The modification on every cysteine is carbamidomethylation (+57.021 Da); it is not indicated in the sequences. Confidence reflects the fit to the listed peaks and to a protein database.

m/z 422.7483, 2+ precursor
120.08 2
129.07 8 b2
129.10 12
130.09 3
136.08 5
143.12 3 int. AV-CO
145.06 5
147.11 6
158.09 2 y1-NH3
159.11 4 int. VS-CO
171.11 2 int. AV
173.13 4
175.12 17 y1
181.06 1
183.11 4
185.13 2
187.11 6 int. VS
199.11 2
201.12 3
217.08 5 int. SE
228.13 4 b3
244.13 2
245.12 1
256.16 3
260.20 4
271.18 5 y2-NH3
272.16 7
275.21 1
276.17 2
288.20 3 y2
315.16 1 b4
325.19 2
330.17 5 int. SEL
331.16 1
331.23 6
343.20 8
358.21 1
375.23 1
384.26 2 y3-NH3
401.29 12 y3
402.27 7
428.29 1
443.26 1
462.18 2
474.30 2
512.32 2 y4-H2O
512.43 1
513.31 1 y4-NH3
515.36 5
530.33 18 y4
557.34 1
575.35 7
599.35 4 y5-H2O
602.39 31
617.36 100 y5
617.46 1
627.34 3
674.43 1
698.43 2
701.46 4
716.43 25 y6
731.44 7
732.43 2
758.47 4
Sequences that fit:
1) GAVSELLR (confidence 0.99)
Modifications: none
Theoretical neutral mass: 843.4814 Da
Precursor error: +0.7 ppm
Explained intensity: 57%
Backbone bonds with an ion: 6 of 7
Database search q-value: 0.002
From protein: Talin-1 (TLN1, Q9Y490)
Precursor neutral mass: 843.482 Da
Stretches of unproven order: G1-A2

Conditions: The sample was sourced from Homo sapiens. Experimental condition: material: L-PRF conditioned medium; extract: conditioned medium, 3 kDa ultrafiltration. The proteins were cleaved with trypsin. The measurements used LTQ Orbitrap Elite as the mass spectrometer and HCD for fragmentation.